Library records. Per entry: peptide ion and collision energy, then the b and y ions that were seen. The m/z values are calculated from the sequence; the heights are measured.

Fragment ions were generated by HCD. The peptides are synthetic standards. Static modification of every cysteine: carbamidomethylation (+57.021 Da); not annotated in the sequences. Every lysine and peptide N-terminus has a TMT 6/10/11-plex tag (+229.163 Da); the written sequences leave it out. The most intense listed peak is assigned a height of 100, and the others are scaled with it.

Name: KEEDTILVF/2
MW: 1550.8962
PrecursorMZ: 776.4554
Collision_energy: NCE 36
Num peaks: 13
166.09 4 y1
265.15 5 y2
480.77 73 b4^2
531.30 100 b5^2
587.43 2 b1
587.84 97 b6^2
644.38 58 b7^2
693.92 5 b8^2
716.47 1 b2
960.54 8 b4
1061.59 10 b5
1174.67 8 b6
1287.76 4 b7

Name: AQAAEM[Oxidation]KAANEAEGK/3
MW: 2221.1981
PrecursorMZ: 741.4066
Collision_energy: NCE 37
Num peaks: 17
301.21 86 b1
376.28 29 y1
429.27 57 b2
433.30 100 y2
500.30 43 b3
562.34 43 y3
571.34 57 b4
633.38 71 y4
638.36 14 b8^2
688.40 29 y9^2
700.38 86 b5
762.42 43 y5
795.42 29 b11^2
830.94 14 b12^2
876.46 57 y6
947.50 57 y7
1018.54 43 y8

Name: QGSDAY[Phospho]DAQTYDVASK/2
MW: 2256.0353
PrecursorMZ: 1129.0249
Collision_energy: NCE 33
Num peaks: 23
358.23 53 b1
376.28 55 y1
415.25 14 b2
463.31 60 y2
502.28 16 b3
534.34 69 y3
617.31 100 b4
633.41 70 y4
688.35 21 b5
748.44 27 y5
911.50 19 y6
931.38 11 b6
1012.55 30 y7
1046.40 69 b7
1117.44 12 b8
1140.61 9 y8
1211.65 57 y9
1245.50 25 b9
1326.67 18 y10
1509.61 10 b11
1624.64 25 b12
1640.74 19 y12
1723.70 12 b13